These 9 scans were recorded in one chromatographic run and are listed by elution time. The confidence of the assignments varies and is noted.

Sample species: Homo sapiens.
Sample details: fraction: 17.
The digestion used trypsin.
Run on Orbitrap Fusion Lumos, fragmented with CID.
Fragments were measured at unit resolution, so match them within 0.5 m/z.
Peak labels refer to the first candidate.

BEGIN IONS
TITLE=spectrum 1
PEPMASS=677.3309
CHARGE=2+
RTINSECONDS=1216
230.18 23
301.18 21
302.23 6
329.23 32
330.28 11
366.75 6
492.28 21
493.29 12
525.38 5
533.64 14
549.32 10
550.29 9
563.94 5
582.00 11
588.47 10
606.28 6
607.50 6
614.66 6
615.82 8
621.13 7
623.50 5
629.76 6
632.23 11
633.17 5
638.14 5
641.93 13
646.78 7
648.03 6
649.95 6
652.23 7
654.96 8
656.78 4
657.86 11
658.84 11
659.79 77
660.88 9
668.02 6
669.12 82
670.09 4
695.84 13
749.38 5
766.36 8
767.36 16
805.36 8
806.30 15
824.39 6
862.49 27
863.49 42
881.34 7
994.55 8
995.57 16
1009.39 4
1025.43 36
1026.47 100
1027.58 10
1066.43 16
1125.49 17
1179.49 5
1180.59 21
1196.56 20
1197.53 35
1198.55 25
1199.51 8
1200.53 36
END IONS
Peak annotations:
669.12	p-NH3^2+
1025.43	y10
329.23	b1
862.49	y9 or b7-H2O
492.28	b2
301.18	a1
549.32	b3
588.47	y6 or b4-H2O
994.55	b8
766.36	b5
606.28	b4
1179.49	b10
Best match: (+229.16)-VYGGC(+57.02)GGNANR 0.99
PTMs: a TMT 6/10/11-plex tag on the N-terminus and carbamidomethylation on C5 | Elemental formula: C52[13C]4H89N18[15N]O18S

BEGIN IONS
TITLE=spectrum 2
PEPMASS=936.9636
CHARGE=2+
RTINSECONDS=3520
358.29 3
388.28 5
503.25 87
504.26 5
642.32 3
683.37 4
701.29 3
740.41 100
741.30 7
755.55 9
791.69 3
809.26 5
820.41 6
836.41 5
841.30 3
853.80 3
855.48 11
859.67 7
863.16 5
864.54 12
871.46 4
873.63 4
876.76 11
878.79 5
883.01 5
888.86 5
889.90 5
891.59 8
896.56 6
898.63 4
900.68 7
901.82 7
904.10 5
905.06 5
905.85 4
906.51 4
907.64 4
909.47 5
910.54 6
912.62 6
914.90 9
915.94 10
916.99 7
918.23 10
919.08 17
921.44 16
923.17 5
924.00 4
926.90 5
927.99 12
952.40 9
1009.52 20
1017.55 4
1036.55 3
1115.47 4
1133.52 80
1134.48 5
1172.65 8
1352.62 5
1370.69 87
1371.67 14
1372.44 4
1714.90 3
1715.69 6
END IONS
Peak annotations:
740.41	y4
503.25	b3
1370.69	y10
1133.52	b9
1009.52	y7
921.44	b7
1371.67	y10 iso1
927.99	p-H2O^2+
864.54	b6
855.48	y5
952.40	y6
1172.65	y8
741.30	y4 iso1
1352.62	y10-H2O
836.41	a6
388.28	b2
1134.48	b9 iso1
504.26	b3 iso1
1115.47	b9-H2O
358.29	y1-H2O
701.29	b5
Best match: (+229.16)-GTDPTYGPN(+0.98)GC(+57.02)FK(+229.16) 0.99
PTMs: a TMT 6/10/11-plex tag on the N-terminus, deamidation on N9, carbamidomethylation on C11 and a TMT 6/10/11-plex tag on K13 | Elemental formula: C77[13C]8H127N17[15N]2O26S

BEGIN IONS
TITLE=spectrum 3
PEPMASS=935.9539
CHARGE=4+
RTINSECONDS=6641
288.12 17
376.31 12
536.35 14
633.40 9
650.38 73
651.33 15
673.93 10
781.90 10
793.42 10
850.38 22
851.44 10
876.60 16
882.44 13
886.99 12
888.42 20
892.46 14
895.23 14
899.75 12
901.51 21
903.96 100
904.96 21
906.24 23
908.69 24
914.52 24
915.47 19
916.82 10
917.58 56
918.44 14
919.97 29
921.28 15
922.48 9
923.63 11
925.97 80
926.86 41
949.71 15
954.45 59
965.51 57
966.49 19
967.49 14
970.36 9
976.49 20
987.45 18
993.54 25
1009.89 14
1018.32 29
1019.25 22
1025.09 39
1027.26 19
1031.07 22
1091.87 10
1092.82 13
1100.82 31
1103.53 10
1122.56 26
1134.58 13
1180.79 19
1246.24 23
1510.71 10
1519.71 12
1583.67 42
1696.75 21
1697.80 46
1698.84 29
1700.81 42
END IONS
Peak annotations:
650.38	y3
965.51	y6
1100.82	b15^2+ or b6
1246.24	b17^2+
850.38	y5
976.49	b13^2+
1180.79	b16^2+
1027.26	b14^2+
966.49	y6 iso1
876.60	b11^2+ or a4
651.33	y3 iso1
895.23	y13^2+
536.35	y2
376.31	y1
851.44	y5 iso1
633.40	y3-NH3
Best match: (+229.16)-TDTK(+229.16)PVQMM(+15.99)NMEATFC(+57.02)MGNIDSINC(+57.02)K(+229.16) isolated at M+1 0.30; else (+229.16)-TDTK(+229.16)PVQM(+15.99)MNMEATFC(+57.02)MGNIDSINC(+57.02)K(+229.16) isolated at M+1 0.30; else (+229.16)-TDTK(+229.16)PVQMMNM(+15.99)EATFC(+57.02)MGNIDSINC(+57.02)K(+229.16) isolated at M+1 0.25
These differ only in where the modification sits.

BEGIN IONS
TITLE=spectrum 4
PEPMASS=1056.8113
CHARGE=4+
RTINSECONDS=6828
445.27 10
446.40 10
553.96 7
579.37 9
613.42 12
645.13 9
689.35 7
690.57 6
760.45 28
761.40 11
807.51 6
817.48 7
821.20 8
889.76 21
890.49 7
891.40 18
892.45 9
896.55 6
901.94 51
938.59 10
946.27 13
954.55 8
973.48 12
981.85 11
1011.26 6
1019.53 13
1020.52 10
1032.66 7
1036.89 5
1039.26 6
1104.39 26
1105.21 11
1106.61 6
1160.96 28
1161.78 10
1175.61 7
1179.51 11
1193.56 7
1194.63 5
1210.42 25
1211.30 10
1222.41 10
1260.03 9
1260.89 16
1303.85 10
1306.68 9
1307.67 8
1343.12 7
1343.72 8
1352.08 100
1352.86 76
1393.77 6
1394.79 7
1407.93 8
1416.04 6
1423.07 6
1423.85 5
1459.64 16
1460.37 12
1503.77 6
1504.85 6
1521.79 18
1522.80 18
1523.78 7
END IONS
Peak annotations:
1352.08	y23^2+
901.94	y23^3+
760.45	b5
1160.96	y19^2+
1521.79	b12
891.40	b6
1522.80	b12 iso1
1459.64	y25^2+
1019.53	b7
613.42	b4
1179.51	b31^3+
761.40	b5 iso1
446.40	b6^2+
1303.85	y22^2+
445.27	b2
1222.41	b32^3+ or y32-H2O^3+
1020.52	b7 iso1
1306.68	b10
892.45	b6 iso1
1307.67	b10 iso1
954.55	y6
1175.61	b9-H2O
689.35	y4
1193.56	b9
1032.66	y16^2+
817.48	y5
1106.61	b8
1504.85	b12-NH3
807.51	y20^3+
1503.77	b12-H2O
1011.26	y26^3+
1393.77	b11
1194.63	b9 iso1
Best match: (+229.16)-SQPAFMQSSLSQPSVVLSGTAIHN(+0.98)FPTVQHQELAK(+229.16) 0.75; else (+229.16)-SQPAFMQSSLSQPSVVLSGTAIHNFPTVQ(+0.98)HQELAK(+229.16) 0.10; else something unlisted 0.15
These differ only in where the modification sits.

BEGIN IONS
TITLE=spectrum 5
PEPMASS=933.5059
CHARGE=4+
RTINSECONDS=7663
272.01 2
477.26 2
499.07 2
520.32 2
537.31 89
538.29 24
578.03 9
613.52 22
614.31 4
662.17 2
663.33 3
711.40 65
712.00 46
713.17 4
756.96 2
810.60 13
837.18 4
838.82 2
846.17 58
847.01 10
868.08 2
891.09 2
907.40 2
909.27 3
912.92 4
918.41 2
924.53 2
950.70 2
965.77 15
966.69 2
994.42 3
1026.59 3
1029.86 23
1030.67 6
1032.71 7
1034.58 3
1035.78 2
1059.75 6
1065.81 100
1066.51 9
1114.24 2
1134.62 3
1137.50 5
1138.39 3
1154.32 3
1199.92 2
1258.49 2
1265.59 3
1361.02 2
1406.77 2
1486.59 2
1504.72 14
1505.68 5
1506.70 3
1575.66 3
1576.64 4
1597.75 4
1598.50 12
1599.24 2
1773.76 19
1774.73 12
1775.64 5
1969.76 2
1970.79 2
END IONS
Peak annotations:
1065.81	b7-H2O or b29^3+
537.31	y5
711.40	b11^2+
846.17	b14^2+
538.29	y5 iso1
1029.86	b19^2+
613.52	b9^2+
965.77	b17^2+
810.60	b13^2+
1066.51	b7-NH3
578.03	b8^2+
1597.75	b29^2+
1576.64	y14
994.42	b18^2+
1134.62	b21^2+
520.32	y5-NH3
499.07	b6^2+
Best match: (+229.16)-K(+229.16)PAAGLSAAPVPTAPAAGAPLMDFGN(+0.98)DFVPPAPR 0.65; else something unlisted 0.35

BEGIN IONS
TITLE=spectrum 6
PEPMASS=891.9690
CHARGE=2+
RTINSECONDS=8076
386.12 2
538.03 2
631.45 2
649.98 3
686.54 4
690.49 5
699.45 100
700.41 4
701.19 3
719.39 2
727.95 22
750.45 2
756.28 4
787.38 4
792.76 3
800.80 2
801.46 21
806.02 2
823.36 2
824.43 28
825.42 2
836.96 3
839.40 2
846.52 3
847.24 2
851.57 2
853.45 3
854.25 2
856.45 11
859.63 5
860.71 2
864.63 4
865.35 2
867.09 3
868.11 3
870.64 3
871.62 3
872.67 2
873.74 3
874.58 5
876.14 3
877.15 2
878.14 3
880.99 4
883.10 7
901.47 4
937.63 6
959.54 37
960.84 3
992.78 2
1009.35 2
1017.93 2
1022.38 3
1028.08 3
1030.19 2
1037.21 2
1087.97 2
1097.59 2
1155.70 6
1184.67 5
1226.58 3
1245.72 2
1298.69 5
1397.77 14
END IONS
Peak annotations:
959.54	b6
824.43	y7
1397.77	b10
937.63	y8
1184.67	b8
1298.69	b9
686.54	b4
1226.58	y10
846.52	b5
386.12	y3
825.42	y7 iso1
1097.59	y9
Best match: (+229.16)-ITLEC(+57.02)LPQNVGFY 0.99
PTMs: a TMT 6/10/11-plex tag on the N-terminus and carbamidomethylation on C5 | Elemental formula: C79[13C]4H128N17[15N]O23S

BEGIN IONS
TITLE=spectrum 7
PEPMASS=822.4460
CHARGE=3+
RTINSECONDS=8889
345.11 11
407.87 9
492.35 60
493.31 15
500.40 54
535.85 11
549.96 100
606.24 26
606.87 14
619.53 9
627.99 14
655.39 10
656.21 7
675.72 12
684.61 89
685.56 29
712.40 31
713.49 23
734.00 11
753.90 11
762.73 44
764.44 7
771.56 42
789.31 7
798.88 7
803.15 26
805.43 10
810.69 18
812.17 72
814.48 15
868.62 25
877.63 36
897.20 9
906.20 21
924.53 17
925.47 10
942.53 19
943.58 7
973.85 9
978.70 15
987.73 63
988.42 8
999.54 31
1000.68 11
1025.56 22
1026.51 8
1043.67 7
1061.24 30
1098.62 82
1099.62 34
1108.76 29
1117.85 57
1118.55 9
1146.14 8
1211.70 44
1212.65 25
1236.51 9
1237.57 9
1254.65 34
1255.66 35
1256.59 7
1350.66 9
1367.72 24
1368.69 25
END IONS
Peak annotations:
549.96	b9^2+
684.61	y12^2+
1098.62	b9
812.17	b14-H2O^2+
987.73	b17^2+
492.35	y4
1117.85	b19^2+
500.40	b8^2+
1211.70	b10
762.73	y14^2+
771.56	b13^2+
877.63	b15^2+
1099.62	b9 iso1
1254.65	y11
712.40	y6
999.54	b8
1061.24	b18^2+
1108.76	b19-H2O^2+
606.24	b10^2+
868.62	b15-H2O^2+
1368.69	y12 iso1
1212.65	b10 iso1
1367.72	y12
1025.56	y9
906.20	b16^2+
942.53	b7
924.53	y8
493.31	y4 iso1
814.48	b6
978.70	b17-H2O^2+
627.99	y11^2+
345.11	y3
1000.68	b8 iso1
734.00	y13^2+
655.39	y5
897.20	b16-H2O^2+
407.87	b6^2+
1146.14	b20^2+
1026.51	y9 iso1
943.58	b7 iso1
Best match: (+229.16)-LGDAVEQGVINN(+0.98)TVLGYFIGR 0.65; else (+229.16)-LGDAVEQGVIN(+0.98)NTVLGYFIGR 0.30
These differ only in where the modification sits.

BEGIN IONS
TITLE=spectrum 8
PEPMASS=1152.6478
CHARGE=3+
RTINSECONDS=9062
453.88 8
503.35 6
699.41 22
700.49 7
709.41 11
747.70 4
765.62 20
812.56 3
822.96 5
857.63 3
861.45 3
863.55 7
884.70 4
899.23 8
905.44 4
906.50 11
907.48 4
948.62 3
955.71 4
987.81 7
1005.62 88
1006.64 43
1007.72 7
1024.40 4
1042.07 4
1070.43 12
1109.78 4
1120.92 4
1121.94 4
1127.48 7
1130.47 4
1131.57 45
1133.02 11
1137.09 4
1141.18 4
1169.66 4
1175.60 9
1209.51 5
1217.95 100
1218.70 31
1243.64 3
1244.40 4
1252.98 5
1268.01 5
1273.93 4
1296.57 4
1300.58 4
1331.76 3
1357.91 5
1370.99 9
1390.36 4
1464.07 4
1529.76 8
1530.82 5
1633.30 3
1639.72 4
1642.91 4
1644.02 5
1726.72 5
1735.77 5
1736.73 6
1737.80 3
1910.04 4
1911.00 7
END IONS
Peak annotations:
1005.62	b9
1131.57	b23-H2O^2+
1006.64	b9 iso1
699.41	y6
765.62	y14^2+
906.50	b8
1175.60	y10
899.23	y17^2+
1529.76	y14
700.49	y6 iso1
863.55	y16^2+
1530.82	y14 iso1
1357.91	b13
907.48	b8 iso1
812.56	y7
1331.76	y12
Best match: (+229.16)-VAPAPAAVVPPTGPGM(+15.99)APVPTGVFTDIPISNIR isolated at M+1 0.55; else (+229.16)-VAPAPAAVVPPTGP(+15.99)GMAPVPTGVFTDIPISNIR isolated at M+1 0.30; else something unlisted 0.15
These differ only in where the modification sits.

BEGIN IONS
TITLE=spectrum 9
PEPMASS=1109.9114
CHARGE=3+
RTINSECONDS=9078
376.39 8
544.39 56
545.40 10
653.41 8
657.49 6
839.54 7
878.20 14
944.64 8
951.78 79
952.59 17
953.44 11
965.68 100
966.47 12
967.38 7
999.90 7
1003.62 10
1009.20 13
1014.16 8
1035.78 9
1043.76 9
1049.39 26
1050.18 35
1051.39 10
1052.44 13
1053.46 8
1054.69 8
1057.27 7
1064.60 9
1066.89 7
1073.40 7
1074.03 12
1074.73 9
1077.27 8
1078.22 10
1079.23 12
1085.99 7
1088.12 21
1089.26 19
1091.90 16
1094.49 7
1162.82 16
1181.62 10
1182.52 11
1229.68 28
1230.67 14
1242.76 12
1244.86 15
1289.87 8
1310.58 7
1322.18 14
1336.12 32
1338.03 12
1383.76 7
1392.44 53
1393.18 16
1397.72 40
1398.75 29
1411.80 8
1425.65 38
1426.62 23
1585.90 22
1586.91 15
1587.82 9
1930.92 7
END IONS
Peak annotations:
965.68	b11^2+
951.78	y12^2+
544.39	y3
1392.44	b18^2+
1397.72	y10
1425.65	b9
1336.12	b17^2+
1398.75	y10 iso1
1229.68	y8
1049.39	b13^2+
1426.62	b9 iso1
1162.82	b15^2+
1244.86	y17^2+
878.20	y11^2+
1230.67	y8 iso1
1009.20	y13^2+
1052.44	b6
1338.03	y18^2+
1242.76	b16^2+
1074.03	y14^2+
545.40	y3 iso1
1181.62	b7
1003.62	y6
1064.60	y14-H2O^2+
376.39	y1
1053.46	b6 iso1
1014.16	b12^2+
653.41	b3
839.54	b4
1310.58	b8
657.49	y4
Best match: (+229.16)-EFFWNVEEDFK(+229.16)PAPEC(+57.02)WIPAK(+229.16) isolated at M+1 0.99
PTMs: a TMT 6/10/11-plex tag on the N-terminus, a TMT 6/10/11-plex tag on K11, carbamidomethylation on C16 and a TMT 6/10/11-plex tag on K21 | Elemental formula: C150[13C]12H231N30[15N]3O40S